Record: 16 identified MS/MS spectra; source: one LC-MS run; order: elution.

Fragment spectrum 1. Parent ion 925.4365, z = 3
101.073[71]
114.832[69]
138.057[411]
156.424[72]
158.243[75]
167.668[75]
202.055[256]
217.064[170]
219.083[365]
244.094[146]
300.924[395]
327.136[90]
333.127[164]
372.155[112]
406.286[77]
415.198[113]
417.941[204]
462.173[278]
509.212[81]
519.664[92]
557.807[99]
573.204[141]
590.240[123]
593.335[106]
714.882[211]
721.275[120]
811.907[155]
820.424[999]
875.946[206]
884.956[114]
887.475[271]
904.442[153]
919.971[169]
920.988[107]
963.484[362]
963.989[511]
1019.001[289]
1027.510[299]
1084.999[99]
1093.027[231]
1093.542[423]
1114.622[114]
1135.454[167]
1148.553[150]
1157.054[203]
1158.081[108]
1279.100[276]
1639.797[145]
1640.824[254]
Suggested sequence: AM[Oxidation]NEQMQSAQPDNQANINQQQNKK, probable, 90%
Fragment assignments: {"imm. Q": 101.073, "b2": 219.083, "int(NE)": 244.094, "int(PDN)": 327.136, "b3": 333.127, "int(NEQ)": 372.155, "int(QSAQ)": 415.198, "b4": 462.173, "y9²⁺": 557.807, "b5-NH3": 573.204, "b5": 590.240, "y10²⁺": 593.335, "b6": 721.275, "y14-NH3²⁺": 811.907, "y14²⁺": 820.424, "y15-NH3²⁺": 875.946, "y7": 887.475, "y16²⁺": 919.971, "y17²⁺": 963.484, "y17²⁺+i": 963.989, "y18-NH3²⁺": 1019.001, "y18²⁺": 1027.510, "y19²⁺": 1093.027, "y9": 1114.622, "b10": 1135.454, "y20-NH3²⁺": 1148.553, "y20²⁺": 1157.054, "y14": 1639.797}

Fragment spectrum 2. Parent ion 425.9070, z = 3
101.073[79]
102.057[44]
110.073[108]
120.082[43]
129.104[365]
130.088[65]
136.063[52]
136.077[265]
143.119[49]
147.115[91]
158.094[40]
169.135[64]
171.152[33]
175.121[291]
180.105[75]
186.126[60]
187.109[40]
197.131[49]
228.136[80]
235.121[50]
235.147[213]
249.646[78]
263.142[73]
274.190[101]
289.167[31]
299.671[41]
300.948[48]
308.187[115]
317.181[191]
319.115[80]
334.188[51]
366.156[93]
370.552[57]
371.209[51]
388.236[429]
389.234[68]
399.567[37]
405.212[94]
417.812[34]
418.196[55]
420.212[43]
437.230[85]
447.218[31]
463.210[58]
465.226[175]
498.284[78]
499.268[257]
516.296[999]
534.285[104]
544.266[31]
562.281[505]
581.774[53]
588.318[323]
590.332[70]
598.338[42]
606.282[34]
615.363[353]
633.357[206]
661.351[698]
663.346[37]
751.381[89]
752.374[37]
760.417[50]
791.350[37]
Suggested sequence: VPHGGGGVVQNVR, secure, 99%
Fragment assignments: {"imm. Q": 101.073, "imm. H": 110.073, "y1-NH3": 158.094, "a2": 169.135, "y1": 175.121, "b2": 197.131, "int(VQ)": 228.136, "int(PH)": 235.121, "y2": 274.190, "y5-NH3²⁺": 299.671, "y5²⁺": 308.187, "b3": 334.188, "y3-NH3": 371.209, "y3": 388.236, "int(PHGGGG)": 463.210, "y4-H2O": 498.284, "y4-NH3": 499.268, "y4": 516.296, "a7": 534.285, "b7-H2O": 544.266, "b7": 562.281, "y5-NH3": 598.338, "y5": 615.363, "a8": 633.357, "b8": 661.351, "b9": 760.417}

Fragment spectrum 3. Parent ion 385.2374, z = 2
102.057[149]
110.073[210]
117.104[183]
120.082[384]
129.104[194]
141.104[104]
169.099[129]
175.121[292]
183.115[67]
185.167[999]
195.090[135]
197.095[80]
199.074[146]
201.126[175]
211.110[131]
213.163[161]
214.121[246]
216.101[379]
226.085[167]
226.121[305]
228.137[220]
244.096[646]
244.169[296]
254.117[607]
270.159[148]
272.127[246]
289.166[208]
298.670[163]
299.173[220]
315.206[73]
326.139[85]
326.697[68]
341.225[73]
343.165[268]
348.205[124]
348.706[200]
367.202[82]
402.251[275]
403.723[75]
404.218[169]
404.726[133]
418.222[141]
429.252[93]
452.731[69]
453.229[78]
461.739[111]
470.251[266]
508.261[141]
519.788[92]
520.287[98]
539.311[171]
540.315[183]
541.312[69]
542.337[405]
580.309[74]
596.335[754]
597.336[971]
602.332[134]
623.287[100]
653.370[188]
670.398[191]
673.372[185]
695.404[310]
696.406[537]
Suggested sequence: VQINAPK, probable, 90%
Fragment assignments: {"y1-H2O": 129.104, "b2-NH3": 211.110, "b2": 228.137, "y2": 244.169, "y3": 315.206, "b3": 341.225, "y4": 429.252, "y5": 542.337, "y6-NH3": 653.370, "y6": 670.398}
Probably mixed in: IVNEVGHINR, charge 3, m/z 384.22; its peaks: y1 175.121, b2 213.163, y2 289.166, y3 402.251, y4 539.311, y5 596.335, y6 695.404

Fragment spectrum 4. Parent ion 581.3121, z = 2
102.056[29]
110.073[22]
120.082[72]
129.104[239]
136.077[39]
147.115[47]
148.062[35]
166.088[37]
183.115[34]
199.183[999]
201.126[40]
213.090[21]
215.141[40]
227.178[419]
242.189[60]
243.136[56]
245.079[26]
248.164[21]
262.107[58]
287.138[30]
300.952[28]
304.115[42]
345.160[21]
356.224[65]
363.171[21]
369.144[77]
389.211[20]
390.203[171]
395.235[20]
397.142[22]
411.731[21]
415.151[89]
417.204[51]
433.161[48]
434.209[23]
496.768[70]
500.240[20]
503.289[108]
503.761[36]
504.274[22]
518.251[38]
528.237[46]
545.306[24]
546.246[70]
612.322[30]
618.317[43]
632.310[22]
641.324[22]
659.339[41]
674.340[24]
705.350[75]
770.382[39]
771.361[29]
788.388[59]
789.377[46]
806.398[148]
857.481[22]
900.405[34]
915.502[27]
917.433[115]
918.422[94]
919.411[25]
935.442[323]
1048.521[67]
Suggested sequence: IIETSDLKNE, secure, 99%
Fragment assignments: {"imm. E": 102.056, "y1": 148.062, "a2": 199.183, "int(IE-CO)": 215.141, "b2": 227.178, "int(LK)": 242.189, "int(IE)": 243.136, "y2-NH3": 245.079, "y2": 262.107, "int(TSD)": 304.115, "b3": 356.224, "y3": 390.203, "int(TSDL)": 417.204, "int(ETSD)": 433.161, "y4": 503.289, "y5": 618.317, "b6-H2O": 641.324, "b6": 659.339, "y6": 705.350, "y7-H2O": 788.388, "y7-NH3": 789.377, "y7": 806.398, "y8-H2O": 917.433, "y8-NH3": 918.422, "y8": 935.442, "y9": 1048.521}

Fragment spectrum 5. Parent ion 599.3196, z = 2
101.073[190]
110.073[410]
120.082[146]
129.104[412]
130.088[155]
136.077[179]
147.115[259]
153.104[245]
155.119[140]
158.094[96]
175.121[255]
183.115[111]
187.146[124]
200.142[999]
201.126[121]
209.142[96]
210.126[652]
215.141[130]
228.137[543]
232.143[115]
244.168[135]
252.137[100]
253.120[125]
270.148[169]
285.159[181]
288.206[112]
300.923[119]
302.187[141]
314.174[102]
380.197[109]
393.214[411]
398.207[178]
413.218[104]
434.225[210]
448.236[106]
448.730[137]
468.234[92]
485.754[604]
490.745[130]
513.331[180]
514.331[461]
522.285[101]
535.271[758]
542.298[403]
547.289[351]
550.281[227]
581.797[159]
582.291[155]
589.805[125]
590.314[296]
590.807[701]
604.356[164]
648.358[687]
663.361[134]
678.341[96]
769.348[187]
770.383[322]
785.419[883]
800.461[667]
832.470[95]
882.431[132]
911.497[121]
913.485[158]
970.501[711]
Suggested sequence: NLGQHLTAMGR, secure, 99%
Fragment assignments: {"imm. Q": 101.073, "imm. H": 110.073, "y1-NH3": 158.094, "y1": 175.121, "int(LT-CO)": 187.146, "a2": 200.142, "b2-H2O": 210.126, "int(LT)": 215.141, "b2": 228.137, "y2": 232.143, "b3": 285.159, "y7²⁺": 393.214, "b4": 413.218, "y4": 434.225, "y8-H2O²⁺": 448.236, "y8-NH3²⁺": 448.730, "y9²⁺": 485.754, "a5": 522.285, "y5": 535.271, "y10²⁺": 542.298, "b5": 550.281, "parent-H2O²⁺": 590.314, "parent-NH3²⁺": 590.807, "y6": 648.358, "b6": 663.361, "y7": 785.419, "y8": 913.485, "y9": 970.501}

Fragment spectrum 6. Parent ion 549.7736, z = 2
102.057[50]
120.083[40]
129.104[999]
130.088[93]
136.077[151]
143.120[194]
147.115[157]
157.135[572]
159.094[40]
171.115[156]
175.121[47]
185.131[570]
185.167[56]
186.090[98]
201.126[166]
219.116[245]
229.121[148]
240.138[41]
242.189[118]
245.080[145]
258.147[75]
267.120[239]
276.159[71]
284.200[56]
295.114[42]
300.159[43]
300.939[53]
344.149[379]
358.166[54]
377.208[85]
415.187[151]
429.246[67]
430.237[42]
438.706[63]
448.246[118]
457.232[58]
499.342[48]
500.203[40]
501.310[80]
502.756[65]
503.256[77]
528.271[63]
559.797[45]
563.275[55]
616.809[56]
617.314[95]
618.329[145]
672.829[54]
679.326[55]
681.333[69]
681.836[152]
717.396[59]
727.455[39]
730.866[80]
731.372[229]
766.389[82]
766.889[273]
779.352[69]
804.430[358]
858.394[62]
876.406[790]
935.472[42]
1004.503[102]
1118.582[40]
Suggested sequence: YMSVSEINR, probable, 90%
Fragment assignments: {"imm. E": 102.057, "imm. Y": 136.077, "y1": 175.121, "a2": 267.120, "b2": 295.114, "y5": 618.329, "y6": 717.396, "y7": 804.430, "y8": 935.472}
Probably mixed in: IAVEDLKPSEDATEK, charge 3, m/z 548.96; its peaks: y1 147.115, b2 185.131, y2 276.159, b3 284.200, y3 377.208, y4 448.246, b5 528.271, y5 563.275, y7 779.352, y8 876.406, y9 1004.503

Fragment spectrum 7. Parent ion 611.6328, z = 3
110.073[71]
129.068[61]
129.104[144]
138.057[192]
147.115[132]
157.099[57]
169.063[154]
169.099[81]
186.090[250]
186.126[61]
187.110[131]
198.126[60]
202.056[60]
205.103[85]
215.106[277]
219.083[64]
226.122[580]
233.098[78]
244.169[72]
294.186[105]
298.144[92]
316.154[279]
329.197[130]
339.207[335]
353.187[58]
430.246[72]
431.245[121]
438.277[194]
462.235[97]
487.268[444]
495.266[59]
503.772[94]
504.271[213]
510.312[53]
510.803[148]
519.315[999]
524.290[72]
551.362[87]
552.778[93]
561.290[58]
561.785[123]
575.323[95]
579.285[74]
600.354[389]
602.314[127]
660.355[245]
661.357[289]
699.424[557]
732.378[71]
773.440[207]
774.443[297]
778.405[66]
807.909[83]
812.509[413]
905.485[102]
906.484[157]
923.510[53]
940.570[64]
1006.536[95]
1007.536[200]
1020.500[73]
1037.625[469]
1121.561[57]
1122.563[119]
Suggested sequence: AM[Oxidation]MNIVHGSDSVLSAER, probable, 90%
Fragment assignments: {"imm. H": 110.073, "b2": 219.083, "y4": 462.235, "y5": 575.323, "y11²⁺": 579.285, "y15²⁺": 807.909, "y10": 1020.500}
Probably mixed in: GQPQIVIGTPGR, charge 2, m/z 611.86; its peaks: b2 186.090, y3 329.197, y4 430.246, y5 487.268, b5 524.290, y6 600.354, y7 699.424, y8 812.509, y9 940.570, y10 1037.625

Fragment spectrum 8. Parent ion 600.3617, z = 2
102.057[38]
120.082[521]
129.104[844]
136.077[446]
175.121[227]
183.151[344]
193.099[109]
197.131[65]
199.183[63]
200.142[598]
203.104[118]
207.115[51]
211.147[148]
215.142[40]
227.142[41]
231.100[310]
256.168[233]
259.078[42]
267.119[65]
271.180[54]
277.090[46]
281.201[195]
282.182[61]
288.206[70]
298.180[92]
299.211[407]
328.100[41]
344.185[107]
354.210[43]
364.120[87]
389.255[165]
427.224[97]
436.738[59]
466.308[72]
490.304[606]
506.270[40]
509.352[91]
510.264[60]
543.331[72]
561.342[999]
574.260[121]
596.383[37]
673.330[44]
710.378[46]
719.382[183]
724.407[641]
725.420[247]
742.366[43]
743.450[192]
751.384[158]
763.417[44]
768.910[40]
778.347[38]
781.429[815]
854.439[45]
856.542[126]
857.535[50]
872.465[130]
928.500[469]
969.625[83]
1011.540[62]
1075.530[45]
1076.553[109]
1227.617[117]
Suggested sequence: TEIIAQNLGIK, probable, 90%
Fragment assignments: {"imm. E": 102.057, "y1-H2O": 129.104, "a2": 203.104, "b2": 231.100, "b3": 344.185, "y7": 743.450, "y8": 856.542, "y9": 969.625}
Probably mixed in: AKVPLSEM[Oxidation]FGYATTLR, charge 3, m/z 600.66; its peaks: y1 175.121, b2 200.142, y2 288.206, b3 299.211, y3 389.255, y4 490.304, b5 509.352, y5 561.342, b6 596.383, y6 724.407, y7 781.429, b8 872.465, y8 928.500, y9 1075.530, b10 1076.553

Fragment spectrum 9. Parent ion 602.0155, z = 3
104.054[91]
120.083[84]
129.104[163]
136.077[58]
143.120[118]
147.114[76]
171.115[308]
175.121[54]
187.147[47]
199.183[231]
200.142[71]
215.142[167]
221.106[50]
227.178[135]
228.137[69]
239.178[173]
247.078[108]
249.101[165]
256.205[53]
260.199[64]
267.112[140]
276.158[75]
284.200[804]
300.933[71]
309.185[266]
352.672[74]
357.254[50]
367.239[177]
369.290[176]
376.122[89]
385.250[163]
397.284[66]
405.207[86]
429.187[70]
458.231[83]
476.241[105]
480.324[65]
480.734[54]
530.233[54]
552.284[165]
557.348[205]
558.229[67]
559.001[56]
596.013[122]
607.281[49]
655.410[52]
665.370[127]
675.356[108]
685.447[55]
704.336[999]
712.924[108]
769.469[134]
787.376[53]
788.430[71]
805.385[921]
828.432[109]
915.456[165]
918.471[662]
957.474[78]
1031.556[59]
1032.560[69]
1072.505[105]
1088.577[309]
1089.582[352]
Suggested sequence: EHLDILNNGLKPLATR, probable, 90%
Fragment assignments: {"y1": 175.121, "b2-H2O": 249.101, "b2": 267.112, "y5": 557.348, "y15³⁺": 559.001, "parent-H2O³⁺": 596.013, "y12²⁺": 655.410, "y6": 685.447, "y13²⁺": 712.924, "y14²⁺": 769.469}
Probably mixed in: IGIITPMAEEK, charge 2, m/z 601.34; its peaks: y1 147.114, b2 171.115, y2 276.158, b3 284.200, b4 397.284, y4 476.241, y5 607.281, y6 704.336, y7 805.385, y8 918.471, y9 1031.556, y10 1088.577

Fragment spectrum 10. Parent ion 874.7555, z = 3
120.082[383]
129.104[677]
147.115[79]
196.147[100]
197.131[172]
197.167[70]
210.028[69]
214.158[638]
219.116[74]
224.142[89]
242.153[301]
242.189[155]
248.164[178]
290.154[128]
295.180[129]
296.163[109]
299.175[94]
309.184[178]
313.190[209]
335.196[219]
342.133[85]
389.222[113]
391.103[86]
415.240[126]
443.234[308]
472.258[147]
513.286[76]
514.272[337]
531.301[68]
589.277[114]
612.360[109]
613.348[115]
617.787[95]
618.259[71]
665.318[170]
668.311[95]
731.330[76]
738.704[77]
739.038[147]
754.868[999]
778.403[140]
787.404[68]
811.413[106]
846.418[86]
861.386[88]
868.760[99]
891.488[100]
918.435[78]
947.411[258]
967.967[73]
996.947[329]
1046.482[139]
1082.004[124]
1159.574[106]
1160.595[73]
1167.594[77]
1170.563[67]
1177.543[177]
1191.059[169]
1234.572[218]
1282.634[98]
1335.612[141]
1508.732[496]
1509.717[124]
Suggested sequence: QIAFAVVGDGEAETGPSM[Oxidation]TSWHSTK, secure, 99%
Fragment assignments: {"imm. F": 120.082, "y1-H2O": 129.104, "y1": 147.115, "a2": 214.158, "int(AF)": 219.116, "b2-H2O": 224.142, "b2": 242.153, "y2": 248.164, "int(AFA)": 290.154, "b3-H2O": 295.180, "b3-NH3": 296.163, "b3": 313.190, "y3": 335.196, "int(AFAV)": 389.222, "b4-NH3": 443.234, "y4": 472.258, "b5-H2O": 513.286, "b5-NH3": 514.272, "b5": 531.301, "y10²⁺": 589.277, "b6-H2O": 612.360, "y11²⁺": 617.787, "y12²⁺": 668.311, "y7": 846.418, "y16²⁺": 861.386, "y18²⁺": 947.411, "y19²⁺": 996.947, "y20²⁺": 1046.482, "y21²⁺": 1082.004, "y11-CH4SO": 1170.563, "y10": 1177.543, "y23²⁺": 1191.059, "y11": 1234.572, "y12": 1335.612}
Probably mixed in: KIPEDFEIITSNDTK, charge 2, m/z 875.46; its peaks: b2 242.189, y6 665.318, y7 778.403, y8 891.488, y11 1282.634, y13 1508.732

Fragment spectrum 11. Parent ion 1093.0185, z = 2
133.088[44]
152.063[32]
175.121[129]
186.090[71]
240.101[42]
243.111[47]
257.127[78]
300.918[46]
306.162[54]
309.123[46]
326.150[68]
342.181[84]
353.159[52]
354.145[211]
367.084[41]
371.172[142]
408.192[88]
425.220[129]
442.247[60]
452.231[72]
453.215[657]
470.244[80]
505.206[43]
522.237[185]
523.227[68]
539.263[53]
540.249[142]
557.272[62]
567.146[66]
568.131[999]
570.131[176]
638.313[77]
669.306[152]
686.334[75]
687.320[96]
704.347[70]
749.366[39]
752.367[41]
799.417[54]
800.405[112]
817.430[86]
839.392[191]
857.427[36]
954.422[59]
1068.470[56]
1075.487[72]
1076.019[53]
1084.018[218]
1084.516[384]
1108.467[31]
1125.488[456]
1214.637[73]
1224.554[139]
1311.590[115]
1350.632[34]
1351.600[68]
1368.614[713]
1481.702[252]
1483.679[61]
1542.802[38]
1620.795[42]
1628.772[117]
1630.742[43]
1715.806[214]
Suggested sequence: QGANVSFIGSVGNDSNGQFMR, secure, 99%
Fragment assignments: {"y1": 175.121, "b2": 186.090, "b3-NH3": 240.101, "int(GAN)": 243.111, "b3": 257.127, "y2": 306.162, "int(GANV)": 342.181, "b4-H2O": 353.159, "b4-NH3": 354.145, "b4": 371.172, "a5": 442.247, "b5-H2O": 452.231, "b5-NH3": 453.215, "b5": 470.244, "b6-H2O": 539.263, "b6-NH3": 540.249, "b6": 557.272, "y5": 638.313, "b7-H2O": 686.334, "b7-NH3": 687.320, "b7": 704.347, "y6": 752.367, "b8-H2O": 799.417, "b8-NH3": 800.405, "b8": 817.430, "y7": 839.392, "b9-NH3": 857.427, "y8": 954.422, "y9": 1068.470, "parent-H2O²⁺": 1084.018, "parent-NH3²⁺": 1084.516, "y10-NH3": 1108.467, "y10": 1125.488, "y11": 1224.554, "y12": 1311.590, "y13-NH3": 1351.600, "y13": 1368.614, "y14": 1481.702, "y15": 1628.772, "y16": 1715.806}

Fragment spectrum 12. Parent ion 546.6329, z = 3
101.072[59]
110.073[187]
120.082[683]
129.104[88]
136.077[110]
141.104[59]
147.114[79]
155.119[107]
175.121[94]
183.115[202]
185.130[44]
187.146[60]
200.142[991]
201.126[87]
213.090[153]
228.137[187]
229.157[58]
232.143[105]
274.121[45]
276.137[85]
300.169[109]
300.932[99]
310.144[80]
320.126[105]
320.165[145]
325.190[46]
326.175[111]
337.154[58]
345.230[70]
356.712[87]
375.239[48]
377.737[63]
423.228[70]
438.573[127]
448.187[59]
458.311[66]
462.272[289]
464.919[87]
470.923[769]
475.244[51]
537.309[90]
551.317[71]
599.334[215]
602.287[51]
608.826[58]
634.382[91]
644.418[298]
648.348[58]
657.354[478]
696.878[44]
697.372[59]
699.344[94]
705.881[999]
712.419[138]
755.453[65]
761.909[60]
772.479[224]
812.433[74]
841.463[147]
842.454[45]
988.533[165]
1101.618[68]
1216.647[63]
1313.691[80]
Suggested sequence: NLPPDLFEIHSLSR, secure, 99%
Fragment assignments: {"imm. H": 110.073, "imm. F": 120.082, "y1": 175.121, "int(SL-H2O)": 183.115, "a2": 200.142, "int(SL)": 201.126, "int(PD)": 213.090, "b2": 228.137, "y5²⁺": 300.169, "int(PPD)": 310.144, "b3": 325.190, "int(PDL)": 326.175, "y6²⁺": 356.712, "y3": 375.239, "int(LPPD)": 423.228, "y11³⁺": 438.573, "y4": 462.272, "y12³⁺": 470.923, "y9²⁺": 551.317, "y5": 599.334, "int(PDLFE)": 602.287, "y10²⁺": 608.826, "y11-H2O²⁺": 648.348, "y11²⁺": 657.354, "y12-H2O²⁺": 696.878, "y12-NH3²⁺": 697.372, "int(PPDLFE)": 699.344, "y12²⁺": 705.881, "y6": 712.419, "y7": 841.463, "y8": 988.533, "y9": 1101.618, "y10": 1216.647, "y11": 1313.691}

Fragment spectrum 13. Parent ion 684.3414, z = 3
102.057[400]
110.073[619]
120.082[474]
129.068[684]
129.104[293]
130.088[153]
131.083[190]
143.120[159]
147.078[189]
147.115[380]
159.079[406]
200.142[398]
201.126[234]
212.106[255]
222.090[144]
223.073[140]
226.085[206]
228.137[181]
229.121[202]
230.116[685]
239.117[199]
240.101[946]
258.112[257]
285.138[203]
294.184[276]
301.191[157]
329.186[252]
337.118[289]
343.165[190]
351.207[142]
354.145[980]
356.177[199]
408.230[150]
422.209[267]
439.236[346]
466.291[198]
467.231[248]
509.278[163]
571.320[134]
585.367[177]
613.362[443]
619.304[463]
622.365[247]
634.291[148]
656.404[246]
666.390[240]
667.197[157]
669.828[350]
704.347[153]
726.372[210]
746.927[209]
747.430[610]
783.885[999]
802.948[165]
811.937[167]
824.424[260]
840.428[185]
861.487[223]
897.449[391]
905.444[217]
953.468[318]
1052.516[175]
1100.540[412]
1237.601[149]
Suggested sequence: EQNIDITHFESDLTNFK, probable, 90%
Fragment assignments: {"a1": 102.057, "imm. H": 110.073, "imm. F": 120.082, "y1-H2O": 129.104, "y1-NH3": 130.088, "y1": 147.115, "int(NI-CO)": 200.142, "int(ID-CO)": 201.126, "int(NI)": 228.137, "int(ID)": 229.121, "a2": 230.116, "int(TH)": 239.117, "b2-H2O": 240.101, "b2": 258.112, "int(HF)": 285.138, "y2": 294.184, "int(LTN)": 329.186, "int(NID)": 343.165, "b3-H2O": 354.145, "y3": 408.230, "b4-H2O": 467.231, "y4": 509.278, "y10²⁺": 619.304, "y5": 622.365, "y11²⁺": 669.828, "y12²⁺": 726.372, "y13²⁺": 783.885, "y7": 824.424, "y14²⁺": 840.428, "y15²⁺": 897.449, "y8": 953.468, "y9": 1100.540, "y10": 1237.601}

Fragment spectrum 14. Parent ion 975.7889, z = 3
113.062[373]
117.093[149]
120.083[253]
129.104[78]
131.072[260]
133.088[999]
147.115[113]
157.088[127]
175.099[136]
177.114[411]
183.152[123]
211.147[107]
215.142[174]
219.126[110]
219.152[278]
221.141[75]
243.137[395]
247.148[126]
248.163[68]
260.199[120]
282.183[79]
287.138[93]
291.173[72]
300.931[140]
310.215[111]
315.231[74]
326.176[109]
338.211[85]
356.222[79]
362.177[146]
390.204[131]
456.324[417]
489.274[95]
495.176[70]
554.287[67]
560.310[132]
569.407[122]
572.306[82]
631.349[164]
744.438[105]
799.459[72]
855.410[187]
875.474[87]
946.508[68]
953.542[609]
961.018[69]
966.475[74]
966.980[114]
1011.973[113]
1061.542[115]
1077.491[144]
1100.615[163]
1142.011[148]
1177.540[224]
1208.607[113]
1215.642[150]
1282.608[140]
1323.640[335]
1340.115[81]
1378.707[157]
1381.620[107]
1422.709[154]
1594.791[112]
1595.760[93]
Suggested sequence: VFDPLAEMADLENVDSQNDDKTTETK, probable, 90%
Fragment assignments: {"imm. F": 120.083, "y1-H2O": 129.104, "y1": 147.115, "a2": 219.152, "b2": 247.148, "y2": 248.163, "b3": 362.177, "b5": 572.306, "y23³⁺": 855.410, "y18²⁺": 1011.973, "y19²⁺": 1077.491, "y20²⁺": 1142.011, "y21²⁺": 1177.540, "y23²⁺": 1282.608, "y24²⁺": 1340.115, "y12": 1381.620}
Probably mixed in: LETGQVDFDAMLAAVNEK, charge 2, m/z 975.99; its peaks: b2 243.137, y3 390.204, y4 489.274, y5 560.310, y6 631.349, y7 744.438, y8 875.474, y9 946.508, y10 1061.542, y11 1208.607, y12 1323.640, y13 1422.709

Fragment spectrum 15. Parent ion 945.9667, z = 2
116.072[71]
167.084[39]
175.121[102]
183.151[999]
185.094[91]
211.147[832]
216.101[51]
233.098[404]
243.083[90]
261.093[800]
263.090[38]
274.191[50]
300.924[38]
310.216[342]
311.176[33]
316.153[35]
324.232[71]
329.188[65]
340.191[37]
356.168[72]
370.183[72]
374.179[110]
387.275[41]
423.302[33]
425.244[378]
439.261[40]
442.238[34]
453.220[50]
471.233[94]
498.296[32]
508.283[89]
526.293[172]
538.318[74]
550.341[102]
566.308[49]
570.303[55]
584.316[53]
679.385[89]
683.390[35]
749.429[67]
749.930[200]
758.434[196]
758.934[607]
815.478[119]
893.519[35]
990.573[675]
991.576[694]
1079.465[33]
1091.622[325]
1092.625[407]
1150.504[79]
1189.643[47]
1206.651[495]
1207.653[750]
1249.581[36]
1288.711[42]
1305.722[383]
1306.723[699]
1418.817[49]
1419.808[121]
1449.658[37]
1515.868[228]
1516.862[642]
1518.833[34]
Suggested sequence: NTLIEAVADVDDDLMEK, probable, 90%
Fragment assignments: {"b2": 216.101, "b3-H2O": 311.176, "b3": 329.188, "b4-NH3": 425.244, "y9": 1079.465, "y10": 1150.504, "y11": 1249.581, "y13": 1449.658}
Probably mixed in: EMLPIVDTPTIEYIVR, charge 2, m/z 945.02; its peaks: y1 175.121, b2 261.093, y2 274.191, b3 374.179, y3 387.275, b4 471.233, y4 550.341, b5 584.316, y5 679.385, b6 683.390, y7 893.519, y8 990.573, y9 1091.622, y10 1206.651, y11 1305.722, y13 1515.868

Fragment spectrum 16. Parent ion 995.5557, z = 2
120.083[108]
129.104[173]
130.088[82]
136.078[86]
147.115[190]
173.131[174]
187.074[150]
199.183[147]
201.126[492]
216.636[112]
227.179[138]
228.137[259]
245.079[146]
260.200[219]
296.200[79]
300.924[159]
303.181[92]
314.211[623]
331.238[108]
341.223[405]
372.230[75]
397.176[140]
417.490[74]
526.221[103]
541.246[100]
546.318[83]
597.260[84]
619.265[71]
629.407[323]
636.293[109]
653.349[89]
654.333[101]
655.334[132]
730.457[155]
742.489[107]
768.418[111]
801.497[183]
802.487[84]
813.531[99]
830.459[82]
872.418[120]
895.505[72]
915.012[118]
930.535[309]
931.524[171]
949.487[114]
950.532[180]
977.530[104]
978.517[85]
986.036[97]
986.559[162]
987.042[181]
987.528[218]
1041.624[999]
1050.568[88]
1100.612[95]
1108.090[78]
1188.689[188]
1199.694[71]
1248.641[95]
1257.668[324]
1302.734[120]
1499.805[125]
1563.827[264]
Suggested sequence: SIILGGM[Oxidation]NFPMALNAAILK, secure, 99%
Fragment assignments: {"imm. F": 120.083, "y1-H2O": 129.104, "y1-NH3": 130.088, "y1": 147.115, "a2": 173.131, "int(II-CO)": 199.183, "b2": 201.126, "int(II)": 227.179, "int(LN)": 228.137, "y2": 260.200, "b3-H2O": 296.200, "b3": 314.211, "int(ILGG)": 341.223, "y6": 629.407, "y7": 742.489, "y8": 813.531, "y17²⁺": 895.505, "b9": 949.487, "parent-H2O²⁺": 986.559, "parent-NH3²⁺": 987.042, "y10": 1041.624, "y11": 1188.689, "b12": 1248.641, "y12": 1302.734, "y15": 1563.827}

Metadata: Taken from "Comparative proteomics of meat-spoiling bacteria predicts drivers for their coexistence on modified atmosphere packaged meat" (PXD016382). Digestion: trypsin. Instrument = Q Exactive HF-X; fragmentation = HCD.